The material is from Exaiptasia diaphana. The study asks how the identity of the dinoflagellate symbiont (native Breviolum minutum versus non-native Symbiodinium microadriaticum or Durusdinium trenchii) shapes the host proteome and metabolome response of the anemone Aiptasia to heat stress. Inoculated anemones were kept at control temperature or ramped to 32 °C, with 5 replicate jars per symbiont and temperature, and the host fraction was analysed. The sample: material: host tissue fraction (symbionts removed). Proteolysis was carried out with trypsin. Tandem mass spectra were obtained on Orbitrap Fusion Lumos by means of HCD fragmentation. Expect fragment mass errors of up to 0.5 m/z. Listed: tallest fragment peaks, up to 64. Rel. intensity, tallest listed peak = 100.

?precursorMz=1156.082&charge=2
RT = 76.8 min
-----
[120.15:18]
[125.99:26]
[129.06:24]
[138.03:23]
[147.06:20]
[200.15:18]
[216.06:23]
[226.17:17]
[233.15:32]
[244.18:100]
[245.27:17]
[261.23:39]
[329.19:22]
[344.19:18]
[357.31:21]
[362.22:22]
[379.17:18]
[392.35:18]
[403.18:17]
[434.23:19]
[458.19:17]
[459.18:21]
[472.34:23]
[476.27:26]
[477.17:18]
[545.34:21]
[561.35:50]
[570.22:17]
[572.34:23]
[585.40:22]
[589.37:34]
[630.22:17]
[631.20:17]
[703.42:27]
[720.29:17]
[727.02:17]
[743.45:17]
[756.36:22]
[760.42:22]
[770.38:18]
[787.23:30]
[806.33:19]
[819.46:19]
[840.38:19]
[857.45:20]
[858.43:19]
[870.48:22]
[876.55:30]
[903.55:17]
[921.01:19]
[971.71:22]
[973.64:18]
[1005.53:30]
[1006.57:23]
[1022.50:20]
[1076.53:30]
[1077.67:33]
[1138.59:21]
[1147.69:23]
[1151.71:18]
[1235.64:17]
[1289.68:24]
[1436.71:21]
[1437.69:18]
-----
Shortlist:
1) PYTNLNTAFNVAEQYLDIPK - 99%
PTMs: none | Chemical formula: C106H159N25O33 | Explained intensity: 53% | Bond coverage: 15 of 19 | Source protein: Uncharacterized protein (A0A913WUE9) | Protein positions: 197-216 | Neutral mass: 2310.149 Da | Cleavage: one end was not made by the enzyme | Order taken from the database: P1-Y2, T7-A8, N10-V11, Q14-Y15
Marked peaks: immonium F at 120.15 | y1-18 at 129.06 | y1 at 147.06 | y2-18 at 226.17 | a2 at 233.15 | y2 at 244.18 | b2 at 261.23 | b3-18 at 344.19 | y3 at 357.31 | b3 at 362.22 | b4-18 at 458.19 | b4-17 at 459.18 | y4 at 472.34 | b4 at 476.27 | a5 at 561.35 | b5-17 at 572.34 | y5 at 585.40 | b5 at 589.37 | b6 at 703.42 | b8-18 at 857.45 | y7 at 876.55 | y8 at 1005.53 | y8 13C at 1006.57 | b9 at 1022.50 | y9 at 1076.53 | b11 at 1235.64 | y11 at 1289.68 | y12 at 1436.71 | y12 13C at 1437.69